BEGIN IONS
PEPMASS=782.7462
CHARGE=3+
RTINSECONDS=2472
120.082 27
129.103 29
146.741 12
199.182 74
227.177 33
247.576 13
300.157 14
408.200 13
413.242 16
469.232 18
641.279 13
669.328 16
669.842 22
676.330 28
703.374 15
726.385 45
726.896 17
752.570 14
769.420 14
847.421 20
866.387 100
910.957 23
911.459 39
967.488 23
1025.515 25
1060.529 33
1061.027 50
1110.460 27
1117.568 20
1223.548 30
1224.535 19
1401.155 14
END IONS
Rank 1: ILADLGAEVLKIEDPGAGDYMR
Estimated probability: 90%
Molecular formula: C103H168N26O34S
Calculated mass: 2345.1937 Da
Error: +9.8 ppm
Intensity explained: 61%
Cleavages seen: 9 of 21
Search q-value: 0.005
Neutral mass: 2345.217 Da
Cleavage: one end was not made by the enzyme
Interpreted peaks:
| m/z | ion |
|---|---|
| 469.232 | y3 |
| 641.279 | y5 |
| 866.387 | y8 |
| 1110.460 | y10 |
| 1223.548 | y11 |
| 676.330 | y12 2+ |
| 910.957 | y17 2+ |
| 967.488 | y18 2+ |
| 1060.529 | y20 2+ |
| 227.177 | b2 |
| 413.242 | b4 |
| 199.182 | a2 |
| 300.157 | int. LAD |
| 911.459 | y17 2+ iso1 |
| 1061.027 | y20 2+ iso1 |

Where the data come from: The sample was taken from Desulfofundulus sp. TPOSR. Experimental condition: strain: TPOSR (DSM 110707); genome: GCF_011393055.1; material: cells; treatment: methanol (20 mM) as electron donor; time: mid-exponential phase. Protease for the digest: trypsin. Acquisition: HCD on Orbitrap Exploris 480.